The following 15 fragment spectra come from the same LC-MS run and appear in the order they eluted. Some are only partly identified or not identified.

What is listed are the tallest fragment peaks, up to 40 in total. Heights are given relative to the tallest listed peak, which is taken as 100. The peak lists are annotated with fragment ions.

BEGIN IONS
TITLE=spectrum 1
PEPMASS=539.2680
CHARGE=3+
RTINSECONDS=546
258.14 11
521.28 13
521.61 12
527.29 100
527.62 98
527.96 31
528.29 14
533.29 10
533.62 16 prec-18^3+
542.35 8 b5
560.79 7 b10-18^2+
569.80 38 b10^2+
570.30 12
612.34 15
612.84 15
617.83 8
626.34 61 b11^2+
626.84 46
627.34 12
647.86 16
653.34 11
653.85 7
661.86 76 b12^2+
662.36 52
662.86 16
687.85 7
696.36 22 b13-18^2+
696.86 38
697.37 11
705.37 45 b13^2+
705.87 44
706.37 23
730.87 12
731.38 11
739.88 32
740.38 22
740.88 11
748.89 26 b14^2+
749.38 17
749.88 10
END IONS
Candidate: DGKIKHEDTNLASST
Chance of being right: 70%
Could also be: DGKLKHEDTNLASST (20%)
These differ only by I and L, which have the same mass.
Neutral mass: 1614.782 Da

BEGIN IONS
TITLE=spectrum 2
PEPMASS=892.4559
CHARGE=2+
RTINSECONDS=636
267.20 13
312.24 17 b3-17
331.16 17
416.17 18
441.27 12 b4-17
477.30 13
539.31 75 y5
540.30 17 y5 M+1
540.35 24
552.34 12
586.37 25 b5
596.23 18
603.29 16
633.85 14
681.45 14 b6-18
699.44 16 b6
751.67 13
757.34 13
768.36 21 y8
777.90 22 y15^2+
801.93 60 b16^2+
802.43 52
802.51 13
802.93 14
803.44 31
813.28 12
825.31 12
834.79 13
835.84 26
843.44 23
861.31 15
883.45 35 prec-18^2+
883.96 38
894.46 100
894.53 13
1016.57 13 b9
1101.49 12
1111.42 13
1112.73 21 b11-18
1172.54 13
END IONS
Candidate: KTVEKITSEGGDGATKY
Chance of being right: 90%
Modified residues: none; Chemical formula: C76H126N20O29; Protein's organism: Homo sapiens; Neutral mass: 1782.897 Da

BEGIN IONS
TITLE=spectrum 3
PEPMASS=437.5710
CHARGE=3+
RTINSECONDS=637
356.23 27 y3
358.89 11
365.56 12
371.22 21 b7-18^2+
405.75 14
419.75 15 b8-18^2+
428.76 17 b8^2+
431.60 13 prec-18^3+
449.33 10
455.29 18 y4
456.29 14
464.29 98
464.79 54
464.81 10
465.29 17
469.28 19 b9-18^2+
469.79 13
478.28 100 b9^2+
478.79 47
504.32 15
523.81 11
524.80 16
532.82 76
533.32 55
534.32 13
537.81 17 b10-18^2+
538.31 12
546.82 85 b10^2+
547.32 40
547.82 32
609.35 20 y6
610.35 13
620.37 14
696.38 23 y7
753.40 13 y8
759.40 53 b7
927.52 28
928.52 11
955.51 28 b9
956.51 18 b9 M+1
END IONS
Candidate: RLKC[+57.0215]GSGPVHIS
Chance of being right: 99%
Modified residues: carbamidomethylation on C4; Chemical formula: C55H95N19O16S; Protein's organism: Homo sapiens; Neutral mass: 1309.691 Da

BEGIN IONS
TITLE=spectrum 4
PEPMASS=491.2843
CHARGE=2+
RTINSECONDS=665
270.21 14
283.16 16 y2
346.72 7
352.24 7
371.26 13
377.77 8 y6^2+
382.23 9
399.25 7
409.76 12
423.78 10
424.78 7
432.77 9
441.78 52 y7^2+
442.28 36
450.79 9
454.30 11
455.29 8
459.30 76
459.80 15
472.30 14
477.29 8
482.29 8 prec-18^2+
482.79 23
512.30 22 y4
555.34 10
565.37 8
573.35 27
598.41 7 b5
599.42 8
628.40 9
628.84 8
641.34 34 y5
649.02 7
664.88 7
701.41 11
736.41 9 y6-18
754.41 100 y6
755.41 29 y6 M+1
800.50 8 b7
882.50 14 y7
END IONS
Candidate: VKLEKTTY
Chance of being right: 99%
Modified residues: none; Chemical formula: C45H76N10O14; Protein's organism: Homo sapiens; Neutral mass: 980.554 Da

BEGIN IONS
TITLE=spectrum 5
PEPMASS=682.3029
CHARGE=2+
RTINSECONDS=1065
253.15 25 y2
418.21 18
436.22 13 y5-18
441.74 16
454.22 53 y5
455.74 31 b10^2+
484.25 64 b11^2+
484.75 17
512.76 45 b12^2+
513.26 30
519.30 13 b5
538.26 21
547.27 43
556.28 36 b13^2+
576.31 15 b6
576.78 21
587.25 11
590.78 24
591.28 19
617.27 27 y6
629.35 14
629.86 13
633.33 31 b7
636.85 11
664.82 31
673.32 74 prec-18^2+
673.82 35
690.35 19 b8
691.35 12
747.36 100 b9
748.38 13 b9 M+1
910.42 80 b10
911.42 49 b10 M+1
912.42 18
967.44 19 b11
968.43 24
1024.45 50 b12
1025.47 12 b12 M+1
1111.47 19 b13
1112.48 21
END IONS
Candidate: R[+28.0313]GGYGGGGGYGGSSF
Chance of being right: 80%
Neutral mass: 1362.591 Da

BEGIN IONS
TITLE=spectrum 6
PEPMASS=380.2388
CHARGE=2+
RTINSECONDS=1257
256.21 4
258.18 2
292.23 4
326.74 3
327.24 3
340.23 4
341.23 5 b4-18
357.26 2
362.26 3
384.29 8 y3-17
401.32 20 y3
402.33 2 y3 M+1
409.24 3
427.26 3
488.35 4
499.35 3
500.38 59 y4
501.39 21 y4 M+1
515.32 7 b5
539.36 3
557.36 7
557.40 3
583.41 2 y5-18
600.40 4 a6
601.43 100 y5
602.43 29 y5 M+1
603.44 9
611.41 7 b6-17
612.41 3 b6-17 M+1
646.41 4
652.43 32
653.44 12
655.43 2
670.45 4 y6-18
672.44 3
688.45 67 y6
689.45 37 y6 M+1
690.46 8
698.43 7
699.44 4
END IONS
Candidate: ASTVRIL
Chance of being right: 99%
Modified residues: none; Chemical formula: C33H62N10O10; Protein's organism: Homo sapiens; Neutral mass: 758.463 Da

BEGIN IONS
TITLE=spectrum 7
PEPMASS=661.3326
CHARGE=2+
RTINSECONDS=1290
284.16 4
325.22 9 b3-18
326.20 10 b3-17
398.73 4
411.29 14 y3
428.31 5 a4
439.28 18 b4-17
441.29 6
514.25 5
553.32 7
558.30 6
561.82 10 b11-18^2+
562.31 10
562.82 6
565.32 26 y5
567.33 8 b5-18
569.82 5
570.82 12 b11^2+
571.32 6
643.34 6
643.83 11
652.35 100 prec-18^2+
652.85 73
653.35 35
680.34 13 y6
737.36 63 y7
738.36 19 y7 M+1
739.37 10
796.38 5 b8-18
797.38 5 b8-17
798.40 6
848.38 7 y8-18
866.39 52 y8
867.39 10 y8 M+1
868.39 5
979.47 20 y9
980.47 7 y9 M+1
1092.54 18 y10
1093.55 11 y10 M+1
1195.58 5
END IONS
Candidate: QTLLEGDGPKTY
Chance of being right: 99%
Modified residues: none; Chemical formula: C58H92N14O21; Protein's organism: Homo sapiens; Neutral mass: 1320.651 Da

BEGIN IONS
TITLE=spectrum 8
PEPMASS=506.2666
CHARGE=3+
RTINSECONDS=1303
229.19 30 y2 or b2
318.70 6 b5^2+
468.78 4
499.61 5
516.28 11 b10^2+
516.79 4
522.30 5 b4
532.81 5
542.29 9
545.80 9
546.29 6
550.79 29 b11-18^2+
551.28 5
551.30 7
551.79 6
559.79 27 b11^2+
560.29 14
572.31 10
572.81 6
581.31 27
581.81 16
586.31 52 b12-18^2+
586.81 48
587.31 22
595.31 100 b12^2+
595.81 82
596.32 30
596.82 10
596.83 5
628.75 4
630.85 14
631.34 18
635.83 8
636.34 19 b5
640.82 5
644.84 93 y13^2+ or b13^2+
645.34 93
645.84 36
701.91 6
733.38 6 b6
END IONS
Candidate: DLRHNPGGPSSAVPL
Chance of being right: 99%
Modified residues: none; Chemical formula: C65H105N21O21; Protein's organism: Homo sapiens; Neutral mass: 1515.778 Da

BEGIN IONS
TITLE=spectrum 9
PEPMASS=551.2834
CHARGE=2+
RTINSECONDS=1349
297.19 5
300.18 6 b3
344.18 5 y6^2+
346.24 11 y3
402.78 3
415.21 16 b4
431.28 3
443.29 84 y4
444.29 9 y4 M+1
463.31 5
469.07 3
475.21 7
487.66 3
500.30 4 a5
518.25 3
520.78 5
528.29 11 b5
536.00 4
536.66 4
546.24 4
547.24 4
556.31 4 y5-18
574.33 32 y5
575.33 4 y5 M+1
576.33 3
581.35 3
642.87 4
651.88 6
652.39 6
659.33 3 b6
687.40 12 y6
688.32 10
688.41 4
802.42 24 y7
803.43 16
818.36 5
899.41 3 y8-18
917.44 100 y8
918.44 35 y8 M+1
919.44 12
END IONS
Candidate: AIDDLMPAQK
Chance of being right: 99%
Modified residues: none; Chemical formula: C47H80N12O16S; Protein's organism: Homo sapiens; Neutral mass: 1100.552 Da

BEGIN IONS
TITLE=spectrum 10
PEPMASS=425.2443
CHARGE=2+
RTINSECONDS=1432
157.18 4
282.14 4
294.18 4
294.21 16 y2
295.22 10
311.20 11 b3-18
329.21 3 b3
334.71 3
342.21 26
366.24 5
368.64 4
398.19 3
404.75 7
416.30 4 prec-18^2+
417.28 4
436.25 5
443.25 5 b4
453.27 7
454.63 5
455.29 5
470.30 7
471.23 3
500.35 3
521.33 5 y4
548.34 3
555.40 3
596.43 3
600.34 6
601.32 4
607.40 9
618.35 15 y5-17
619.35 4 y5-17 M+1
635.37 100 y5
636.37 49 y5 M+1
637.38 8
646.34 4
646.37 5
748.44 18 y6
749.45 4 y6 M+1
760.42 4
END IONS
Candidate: TINNLKF
Chance of being right: 85%
Could also be: LTNNLKF (10%)
The fragments do not clearly separate these candidates.
Modified residues: none; Chemical formula: C39H64N10O11; Protein's organism: Homo sapiens; Neutral mass: 848.474 Da

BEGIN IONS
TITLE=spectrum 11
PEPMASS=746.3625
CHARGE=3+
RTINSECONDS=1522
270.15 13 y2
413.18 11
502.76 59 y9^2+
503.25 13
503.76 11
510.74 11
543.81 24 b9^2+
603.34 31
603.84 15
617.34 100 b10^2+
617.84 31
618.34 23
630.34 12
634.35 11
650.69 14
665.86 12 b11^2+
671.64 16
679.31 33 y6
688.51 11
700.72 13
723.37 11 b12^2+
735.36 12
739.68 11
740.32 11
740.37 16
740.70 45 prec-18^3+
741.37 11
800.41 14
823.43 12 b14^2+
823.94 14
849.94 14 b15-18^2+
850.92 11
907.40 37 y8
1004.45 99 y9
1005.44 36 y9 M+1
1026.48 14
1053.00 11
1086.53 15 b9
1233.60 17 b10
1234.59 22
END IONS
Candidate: KLRFPAEDEFPDLSAHNNH
Chance of being right: 90%
Modified residues: none; Chemical formula: C99H145N29O31; Protein's organism: Homo sapiens; Neutral mass: 2236.066 Da

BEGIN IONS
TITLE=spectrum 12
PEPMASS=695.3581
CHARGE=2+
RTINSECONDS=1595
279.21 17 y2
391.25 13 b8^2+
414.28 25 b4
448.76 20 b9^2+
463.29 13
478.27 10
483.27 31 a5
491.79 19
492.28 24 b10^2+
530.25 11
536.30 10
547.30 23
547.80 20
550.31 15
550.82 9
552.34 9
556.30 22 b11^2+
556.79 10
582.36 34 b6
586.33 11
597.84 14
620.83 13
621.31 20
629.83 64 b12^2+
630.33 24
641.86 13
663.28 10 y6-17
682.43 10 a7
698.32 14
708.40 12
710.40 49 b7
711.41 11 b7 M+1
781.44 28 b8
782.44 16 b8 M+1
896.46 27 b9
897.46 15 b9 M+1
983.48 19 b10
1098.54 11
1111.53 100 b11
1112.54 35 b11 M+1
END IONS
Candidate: RGLSPAQADSQFL
Chance of being right: 99%
Modified residues: none; Chemical formula: C60H96N18O20; Protein's organism: Homo sapiens; Neutral mass: 1388.702 Da

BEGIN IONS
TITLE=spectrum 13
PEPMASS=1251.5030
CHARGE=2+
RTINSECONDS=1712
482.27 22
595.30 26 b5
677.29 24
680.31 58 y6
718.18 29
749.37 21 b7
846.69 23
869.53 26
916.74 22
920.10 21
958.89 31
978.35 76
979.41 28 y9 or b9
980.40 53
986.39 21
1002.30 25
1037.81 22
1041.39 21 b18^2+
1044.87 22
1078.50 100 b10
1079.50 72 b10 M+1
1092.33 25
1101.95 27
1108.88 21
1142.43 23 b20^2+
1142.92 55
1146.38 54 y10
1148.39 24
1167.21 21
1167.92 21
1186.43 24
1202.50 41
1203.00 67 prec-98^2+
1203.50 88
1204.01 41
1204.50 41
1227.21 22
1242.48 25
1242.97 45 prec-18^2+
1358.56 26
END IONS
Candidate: HITENGPTEVDYS[+79.9663]PSDMQDSSL
Chance of being right: 75%
Neutral mass: 2500.991 Da

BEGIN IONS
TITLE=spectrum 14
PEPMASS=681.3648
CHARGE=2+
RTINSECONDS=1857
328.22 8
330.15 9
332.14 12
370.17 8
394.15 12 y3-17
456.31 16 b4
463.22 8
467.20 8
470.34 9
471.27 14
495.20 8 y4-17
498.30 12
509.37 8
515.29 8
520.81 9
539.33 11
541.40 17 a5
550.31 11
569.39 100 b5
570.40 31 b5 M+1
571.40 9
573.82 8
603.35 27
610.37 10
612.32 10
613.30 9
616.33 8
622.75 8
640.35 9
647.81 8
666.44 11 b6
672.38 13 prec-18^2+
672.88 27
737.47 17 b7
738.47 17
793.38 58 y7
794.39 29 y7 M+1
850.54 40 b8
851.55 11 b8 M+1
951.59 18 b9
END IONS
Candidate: KVEVLPALTDNY
Chance of being right: 99%
Modified residues: none; Chemical formula: C62H100N14O20; Protein's organism: Homo sapiens; Neutral mass: 1360.715 Da

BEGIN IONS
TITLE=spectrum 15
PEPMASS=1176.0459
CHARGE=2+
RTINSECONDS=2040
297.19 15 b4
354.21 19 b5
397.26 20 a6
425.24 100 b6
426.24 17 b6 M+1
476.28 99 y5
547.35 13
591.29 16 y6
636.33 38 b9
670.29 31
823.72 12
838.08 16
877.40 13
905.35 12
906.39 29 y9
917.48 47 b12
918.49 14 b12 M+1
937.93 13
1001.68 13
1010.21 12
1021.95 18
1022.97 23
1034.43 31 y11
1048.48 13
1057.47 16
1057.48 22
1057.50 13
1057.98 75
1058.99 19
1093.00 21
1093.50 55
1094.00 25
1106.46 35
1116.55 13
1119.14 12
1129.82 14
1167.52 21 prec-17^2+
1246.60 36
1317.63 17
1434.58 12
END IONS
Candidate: GAPAGAPGGPALGN[+0.9840]GVAGAGEEDPAAAF with an M+1 precursor
Chance of being right: 90%
Modified residues: deamidation on N14; Chemical formula: C101H152N28O37; Protein's organism: Homo sapiens; Neutral mass: 2350.077 Da (M+1 peak)

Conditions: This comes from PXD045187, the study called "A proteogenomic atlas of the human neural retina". The specimen is from Homo sapiens. Proteogenomic atlas of the healthy human neural retina, combining long-read RNA sequencing, whole-genome sequencing and shotgun proteomics to find novel transcript and protein isoforms. Neural retina from three donors without visual impairment was digested with several proteases to maximise coverage and searched against a custom database of predicted novel open reading frames. Sample conditions: material: neural retina; clinical group: healthy (no visual impairment). The enzyme used for digestion was chymotrypsin. MS used: timsTOF Pro 2. Low-resolution MS/MS; allow 0.5 m/z on fragment masses.